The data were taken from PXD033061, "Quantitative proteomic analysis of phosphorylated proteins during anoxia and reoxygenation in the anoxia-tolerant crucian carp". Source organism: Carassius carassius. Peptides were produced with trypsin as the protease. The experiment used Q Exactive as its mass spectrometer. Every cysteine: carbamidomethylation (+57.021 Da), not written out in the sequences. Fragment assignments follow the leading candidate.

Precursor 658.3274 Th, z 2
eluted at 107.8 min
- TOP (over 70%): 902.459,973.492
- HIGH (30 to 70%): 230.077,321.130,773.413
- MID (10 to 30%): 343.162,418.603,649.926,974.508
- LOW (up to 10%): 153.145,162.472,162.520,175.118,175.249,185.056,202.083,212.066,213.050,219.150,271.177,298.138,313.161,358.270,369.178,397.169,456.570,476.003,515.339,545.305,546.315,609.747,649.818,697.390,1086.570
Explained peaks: 175.118 y1 +R, 545.305 y4 +EQI, 773.413 y6 +DL, 902.459 y7 +E, 973.492 y8 +A, 1086.570 y9 +L, 230.077 b2 +DN, 343.162 b3 +L, 271.177 y2-NH3, 212.066 b2-H2O, 213.050 b2-NH3, 397.169 b4-NH3, 202.083 a2, 649.818 parent-NH3^2
Match: DNLAEDLEQIR (prob. 0.99)
Monoisotopic mass: 1314.6416 Da; Intensity explained: 69%; Bonds covered: 6 of 10; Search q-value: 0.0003; Neutral mass: 1314.640 Da; Residues whose order the peaks leave open: D1-N2, D6-L7, E8-I10